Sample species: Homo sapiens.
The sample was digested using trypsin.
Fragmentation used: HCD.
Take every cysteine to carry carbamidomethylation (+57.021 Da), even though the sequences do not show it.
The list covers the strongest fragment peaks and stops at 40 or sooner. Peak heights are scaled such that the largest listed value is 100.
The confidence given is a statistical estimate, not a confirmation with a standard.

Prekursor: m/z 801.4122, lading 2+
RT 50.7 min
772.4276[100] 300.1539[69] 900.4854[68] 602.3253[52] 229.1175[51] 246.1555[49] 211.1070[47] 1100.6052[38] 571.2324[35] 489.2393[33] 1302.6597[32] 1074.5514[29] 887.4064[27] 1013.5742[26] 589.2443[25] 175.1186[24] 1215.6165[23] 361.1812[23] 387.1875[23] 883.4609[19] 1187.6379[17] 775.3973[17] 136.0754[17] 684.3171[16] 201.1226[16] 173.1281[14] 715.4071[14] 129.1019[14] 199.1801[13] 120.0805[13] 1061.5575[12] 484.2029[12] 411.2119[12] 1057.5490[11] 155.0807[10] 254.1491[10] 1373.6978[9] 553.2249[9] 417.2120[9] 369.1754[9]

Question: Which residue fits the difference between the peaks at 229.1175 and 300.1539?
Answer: Delta = 71.0364; match: alanine (A) (residue mass 71.0371).

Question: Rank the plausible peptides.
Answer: (ac)-SVASDSLQGLLQDAR (0.99)

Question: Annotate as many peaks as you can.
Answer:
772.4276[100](y7) 300.1539[69](b3) 900.4854[68](y8) 602.3253[52](y5) 229.1175[51](b2) 246.1555[49](y2) 211.1070[47](b2-H2O) 1100.6052[38](y10) 571.2324[35](b6-H2O) 489.2393[33](y4) 1302.6597[32](y12) 1074.5514[29](?) 887.4064[27](b9) 1013.5742[26](y9) 589.2443[25](b6) 175.1186[24](y1) 1215.6165[23](?) 361.1812[23](y3) 387.1875[23](b4) 883.4609[19](y8-NH3) 1187.6379[17](?) 775.3973[17](?) 136.0754[17](?) 684.3171[16](b7-H2O) 201.1226[16](a2) 173.1281[14](?) 715.4071[14](y6) 129.1019[14](?) 199.1801[13](?) 120.0805[13](?) 1061.5575[12](?) 484.2029[12](b5-H2O) 411.2119[12](?) 1057.5490[11](?) 155.0807[10](?) 254.1491[10](?) 1373.6978[9](y13) 553.2249[9](?) 417.2120[9](?) 369.1754[9](b4-H2O)

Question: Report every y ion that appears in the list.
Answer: y1, y2, y3, y4, y5, y6, y7, y8, y9, y10, y12 and y13.